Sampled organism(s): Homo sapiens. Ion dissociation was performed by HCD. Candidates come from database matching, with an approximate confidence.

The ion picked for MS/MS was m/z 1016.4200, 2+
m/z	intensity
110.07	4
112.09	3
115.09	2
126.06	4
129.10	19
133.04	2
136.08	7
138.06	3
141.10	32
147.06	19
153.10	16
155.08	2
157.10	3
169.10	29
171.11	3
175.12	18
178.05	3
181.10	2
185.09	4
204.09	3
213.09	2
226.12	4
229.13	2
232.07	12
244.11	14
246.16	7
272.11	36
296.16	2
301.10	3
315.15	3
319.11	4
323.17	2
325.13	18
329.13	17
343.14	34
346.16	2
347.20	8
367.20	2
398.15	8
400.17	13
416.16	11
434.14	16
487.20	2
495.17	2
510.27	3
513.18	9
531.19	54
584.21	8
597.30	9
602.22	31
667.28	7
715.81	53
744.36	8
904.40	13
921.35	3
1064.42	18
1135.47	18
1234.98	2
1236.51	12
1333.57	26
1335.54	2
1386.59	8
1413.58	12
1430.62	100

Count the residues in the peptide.
Residue count: 18.

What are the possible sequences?
[+43.0058]-APMGSDPPTAC[+57.0215]C[+57.0215]FSYTAR
Confidence in the match: high

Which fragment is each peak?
{"175.12": "y1+", "246.16": "y2+", "347.20": "y3+", "510.27": "y4+", "597.30": "y5+", "744.36": "y6+", "904.40": "y7+", "1064.42": "y8+", "1135.47": "y9+", "1236.51": "y10+", "1333.57": "y11+", "667.28": "y11++", "1430.62": "y12+", "715.81": "y12++", "343.14": "b3+", "400.17": "b4+", "487.20": "b5+", "602.22": "b6+", "229.13": "y2-NH3+", "1413.58": "y12-NH3+", "325.13": "b3-H2O+", "584.21": "b6-H2O+", "315.15": "a3+", "185.09": "internal DP-CO", "213.09": "internal DP", "232.07": "internal AC[+57.0215]", "296.16": "internal PPT", "367.20": "internal PPTA", "112.09": "imm R-NH3", "133.04": "imm C(cam)", "136.08": "imm Y"}

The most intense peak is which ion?
m/z 1430.62 corresponds to y12+, i.e. the last 12 residues (PPTACCFSYTAR), charge 1+.

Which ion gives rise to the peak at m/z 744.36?
The peak at m/z 744.36 is the ion y6+, which here means the last 6 residues (FSYTAR), charge 1+.

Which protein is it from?
C-C motif chemokine 4 (CCL4, P13236), residues 24 to 41 (not unique: other genes encoding it, 1).